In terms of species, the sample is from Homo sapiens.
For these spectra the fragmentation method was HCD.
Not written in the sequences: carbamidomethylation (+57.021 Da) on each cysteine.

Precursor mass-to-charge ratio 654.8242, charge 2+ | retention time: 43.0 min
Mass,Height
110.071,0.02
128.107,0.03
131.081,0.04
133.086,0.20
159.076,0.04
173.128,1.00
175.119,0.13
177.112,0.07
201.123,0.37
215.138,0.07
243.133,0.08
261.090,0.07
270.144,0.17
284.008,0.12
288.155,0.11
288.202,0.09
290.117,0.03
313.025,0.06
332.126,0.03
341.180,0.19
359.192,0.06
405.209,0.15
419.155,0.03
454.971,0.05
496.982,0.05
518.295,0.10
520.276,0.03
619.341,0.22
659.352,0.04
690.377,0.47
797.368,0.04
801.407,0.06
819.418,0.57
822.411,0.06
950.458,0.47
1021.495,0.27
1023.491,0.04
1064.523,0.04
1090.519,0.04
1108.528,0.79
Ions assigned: y1 175.119; y3 405.209; y4 518.295; y5 619.341; y6 690.377; y7 819.418; y8 950.458; y9 1021.495; y10 1108.528; b2 201.123; b3 288.155; b4 359.192; y7-H2O 801.407; y10-H2O 1090.519; b3-H2O 270.144; b4-H2O 341.180; a2 173.128; int(SA-CO) 131.081; int(SA) 159.076; int(TI) 215.138; int(ME) 261.090; int(SAM) 290.117; int(AME) 332.126
Best match: SISAMEATITER (very high, 99%)
PTMs: none
Bond coverage: 9 of 11